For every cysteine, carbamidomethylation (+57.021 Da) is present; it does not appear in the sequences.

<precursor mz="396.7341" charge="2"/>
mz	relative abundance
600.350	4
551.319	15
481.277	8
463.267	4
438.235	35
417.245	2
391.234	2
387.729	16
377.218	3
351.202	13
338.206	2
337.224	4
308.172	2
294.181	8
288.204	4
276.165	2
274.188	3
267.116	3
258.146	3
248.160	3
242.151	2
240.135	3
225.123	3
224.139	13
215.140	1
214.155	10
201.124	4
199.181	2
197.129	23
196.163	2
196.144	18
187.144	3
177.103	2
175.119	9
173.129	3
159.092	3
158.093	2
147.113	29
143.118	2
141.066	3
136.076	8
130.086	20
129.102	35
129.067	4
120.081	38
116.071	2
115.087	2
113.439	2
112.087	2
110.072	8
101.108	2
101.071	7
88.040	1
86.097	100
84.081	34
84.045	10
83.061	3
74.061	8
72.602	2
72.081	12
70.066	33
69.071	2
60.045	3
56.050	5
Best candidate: QLLSGFK (99%)
Chemical formula: C37H61N9O10
Calculated mass: 791.4541 Da
Explained intensity: 69%
Backbone bonds with an ion: 5 of 6
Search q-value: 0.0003
Fragment ions:
mz,ion
60.045,imm(S)
84.045,imm(Q-NH3)
84.081,imm(K-NH3)
86.097,imm(L/I)
101.071,a1
101.108,imm(K)
120.081,imm(F)
129.102,y1-H2O
130.086,y1-NH3
147.113,y1
173.129,int. LS-CO
201.124,int. LS
214.155,a2
224.139,b2-H2O
225.123,b2-NH3
240.135,int. LSG-H2O
242.151,b2
258.146,int. LSG
276.165,y5++
294.181,y2
337.224,b3-H2O
338.206,b3-NH3
351.202,y3
387.729,precursor-H2O++
438.235,y4
481.277,b5-H2O
551.319,y5

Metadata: Taxon: Trichuris suis. The proteins underwent trypsin digestion. Run on Q Exactive.